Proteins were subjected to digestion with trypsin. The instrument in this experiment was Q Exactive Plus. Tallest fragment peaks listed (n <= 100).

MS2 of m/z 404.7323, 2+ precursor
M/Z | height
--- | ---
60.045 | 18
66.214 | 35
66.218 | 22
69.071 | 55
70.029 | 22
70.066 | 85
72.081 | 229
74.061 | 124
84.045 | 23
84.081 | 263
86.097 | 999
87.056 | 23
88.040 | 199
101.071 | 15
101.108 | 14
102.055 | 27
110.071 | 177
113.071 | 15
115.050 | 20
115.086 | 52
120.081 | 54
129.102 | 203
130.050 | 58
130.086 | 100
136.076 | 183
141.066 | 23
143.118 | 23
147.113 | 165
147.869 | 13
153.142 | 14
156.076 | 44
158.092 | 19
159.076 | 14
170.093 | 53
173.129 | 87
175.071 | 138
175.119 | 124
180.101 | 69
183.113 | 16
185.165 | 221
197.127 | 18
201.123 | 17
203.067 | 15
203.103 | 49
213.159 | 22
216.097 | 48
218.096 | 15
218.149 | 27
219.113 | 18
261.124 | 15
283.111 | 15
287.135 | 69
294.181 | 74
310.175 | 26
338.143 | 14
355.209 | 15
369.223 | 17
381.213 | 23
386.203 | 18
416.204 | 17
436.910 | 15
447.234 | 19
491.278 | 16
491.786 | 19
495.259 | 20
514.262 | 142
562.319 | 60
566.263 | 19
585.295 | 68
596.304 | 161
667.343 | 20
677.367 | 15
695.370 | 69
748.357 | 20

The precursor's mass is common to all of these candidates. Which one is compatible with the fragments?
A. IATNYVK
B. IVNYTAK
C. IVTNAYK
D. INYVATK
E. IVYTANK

(C)

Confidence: probable, 90%
Lower-ranked matches: ISANLYK | outside chance, 5%
Peak labels (first sequence): V immonium 72.081 | T immonium 74.061 | K-NH3 immonium 84.081 | L/I immonium 86.097 | N immonium 87.056 | K immonium 101.108 | y1-H2O 129.102 | y1-NH3 130.086 | Y immonium 136.076 | y1 147.113 | internal VT-CO 173.129 | internal VT-H2O 183.113 | a2 185.165 | internal VT 201.123 | b2 213.159 | internal TN 216.097 | internal TNA 287.135 | y2 310.175 | y3 381.213 | internal VTNA 386.203 | y4 495.259 | y5 596.304 | y6-H2O 677.367 | y6 695.370